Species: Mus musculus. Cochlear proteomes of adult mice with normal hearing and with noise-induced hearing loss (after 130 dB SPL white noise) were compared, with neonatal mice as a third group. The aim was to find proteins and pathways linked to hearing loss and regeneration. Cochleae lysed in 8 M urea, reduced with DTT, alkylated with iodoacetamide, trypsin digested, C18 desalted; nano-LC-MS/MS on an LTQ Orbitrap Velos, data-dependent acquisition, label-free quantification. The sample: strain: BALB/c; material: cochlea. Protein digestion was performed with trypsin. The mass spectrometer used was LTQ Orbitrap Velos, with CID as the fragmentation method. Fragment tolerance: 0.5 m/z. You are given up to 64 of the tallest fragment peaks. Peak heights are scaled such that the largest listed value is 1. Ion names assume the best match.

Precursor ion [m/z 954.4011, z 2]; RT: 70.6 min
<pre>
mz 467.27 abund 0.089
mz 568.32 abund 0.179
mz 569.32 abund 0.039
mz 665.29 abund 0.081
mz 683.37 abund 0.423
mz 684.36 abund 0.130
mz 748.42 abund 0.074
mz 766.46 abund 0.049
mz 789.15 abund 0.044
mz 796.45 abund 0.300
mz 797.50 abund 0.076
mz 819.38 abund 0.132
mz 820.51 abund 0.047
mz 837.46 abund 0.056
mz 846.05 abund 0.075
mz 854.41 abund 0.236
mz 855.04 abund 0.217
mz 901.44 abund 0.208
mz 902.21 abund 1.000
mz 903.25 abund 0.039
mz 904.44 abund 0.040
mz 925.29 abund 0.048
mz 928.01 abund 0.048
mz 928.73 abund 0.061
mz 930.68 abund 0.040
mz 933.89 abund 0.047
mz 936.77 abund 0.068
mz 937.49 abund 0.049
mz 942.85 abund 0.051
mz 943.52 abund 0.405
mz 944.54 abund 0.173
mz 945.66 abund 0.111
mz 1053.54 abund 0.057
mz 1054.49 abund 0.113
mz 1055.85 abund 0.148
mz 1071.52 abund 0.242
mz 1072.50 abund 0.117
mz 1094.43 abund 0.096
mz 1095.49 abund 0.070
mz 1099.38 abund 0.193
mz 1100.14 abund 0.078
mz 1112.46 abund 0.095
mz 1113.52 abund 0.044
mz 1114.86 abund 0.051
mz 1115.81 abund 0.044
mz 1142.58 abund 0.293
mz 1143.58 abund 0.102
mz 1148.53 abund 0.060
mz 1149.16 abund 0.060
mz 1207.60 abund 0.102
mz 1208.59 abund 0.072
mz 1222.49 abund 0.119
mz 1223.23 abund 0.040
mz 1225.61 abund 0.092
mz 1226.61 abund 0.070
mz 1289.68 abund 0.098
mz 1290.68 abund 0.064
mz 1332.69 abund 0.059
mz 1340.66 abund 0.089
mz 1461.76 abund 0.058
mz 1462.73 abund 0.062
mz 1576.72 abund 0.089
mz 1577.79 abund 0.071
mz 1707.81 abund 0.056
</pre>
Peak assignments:
467.27 y3 +C[+57.0215]C[+57.0215]K
568.32 y4 +T
683.37 y5 +D
796.45 y6 +L
943.52 y7 +F
1071.52 y8 +Q
1142.58 y9 +A
1289.68 y10 +F
1461.76 y11 +D[+57.0215]
1576.72 y12 +D
789.15 y12++
1707.81 y13 +M
854.41 y13++
766.46 b6
837.46 b7 +A
1112.46 b9 +QF
1225.61 b10 +L
1340.66 b11 +D
665.29 y5-H2O
1053.54 y8-H2O
1054.49 y8-NH3
748.42 b6-H2O
819.38 b7-H2O
1207.60 b10-H2O
937.49 a8
569.32 y4 isotope
684.36 y5 isotope
797.50 y6 isotope
820.51 b7-H2O isotope
944.54 y7 isotope
1072.50 y8 isotope
1113.52 b9 isotope
1143.58 y9 isotope
1226.61 b10 isotope
1290.68 y10 isotope
1462.73 y11 isotope
1577.79 y12 isotope
Best match: TVMDD[+57.0215]FAQFLDTC[+57.0215]C[+57.0215]K
Conf.: 65%
Alternative assignments: TVMD[+57.0215]DFAQFLDTC[+57.0215]C[+57.0215]K, probability 20%
The peaks do not settle the modification site.
Source protein: Albumin (Alb, P07724)
Location: 570-584
Neutral mass: 1906.788 Da